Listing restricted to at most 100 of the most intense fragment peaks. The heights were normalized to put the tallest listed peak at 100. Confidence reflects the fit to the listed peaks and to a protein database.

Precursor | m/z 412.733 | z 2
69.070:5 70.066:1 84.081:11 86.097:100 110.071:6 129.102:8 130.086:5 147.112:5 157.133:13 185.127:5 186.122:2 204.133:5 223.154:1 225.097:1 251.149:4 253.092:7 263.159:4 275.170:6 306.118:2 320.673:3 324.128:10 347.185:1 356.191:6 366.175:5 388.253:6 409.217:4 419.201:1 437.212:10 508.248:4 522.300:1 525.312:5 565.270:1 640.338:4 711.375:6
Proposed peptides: {"IADHLAGK": "99%"}
Mods: none
Formula: C36H61N11O11
Protein's organism: Nitrospira moscoviensis
Peptide ends: one end was not made by the enzyme
Order not shown by the fragments: none
Interpreted peaks: y1 at 147.112, y2 at 204.133, y3 at 275.170, y4 at 388.253, y5 at 525.312, y5++ at 263.159, y6 at 640.338, y6++ at 320.673, y7 at 711.375, y7++ at 356.191, b2 at 185.127, b4 at 437.212, y1-H2O at 129.102, y1-NH3 at 130.086, y2-H2O at 186.122, y7-H2O++ at 347.185, b4-H2O at 419.201, a2 at 157.133, a4 at 409.217, internal HL-CO at 223.154, internal DH-CO at 225.097, internal HL at 251.149, internal DH at 253.092, internal ADH at 324.128, internal DHL at 366.175, immonium K-NH3 at 84.081, immonium L/I at 86.097, immonium H at 110.071

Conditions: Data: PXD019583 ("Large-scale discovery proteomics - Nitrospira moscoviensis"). The analysed material came from Nitrospira moscoviensis. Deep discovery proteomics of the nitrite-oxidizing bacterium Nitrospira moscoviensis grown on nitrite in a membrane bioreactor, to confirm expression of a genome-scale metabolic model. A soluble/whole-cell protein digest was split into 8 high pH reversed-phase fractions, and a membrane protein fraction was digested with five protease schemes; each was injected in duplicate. Sample conditions: run type: fraction series; strain: M-1; genome: NZ_CP011801.1; material: cells; medium: NOB mineral salts medium with nitrite; setting: membrane bioreactor, steady state; extract: soluble protein fraction, high pH reversed-phase fractionated; fraction: high pH fraction 3. Cleavage enzyme: trypsin. Recorded on Q Exactive.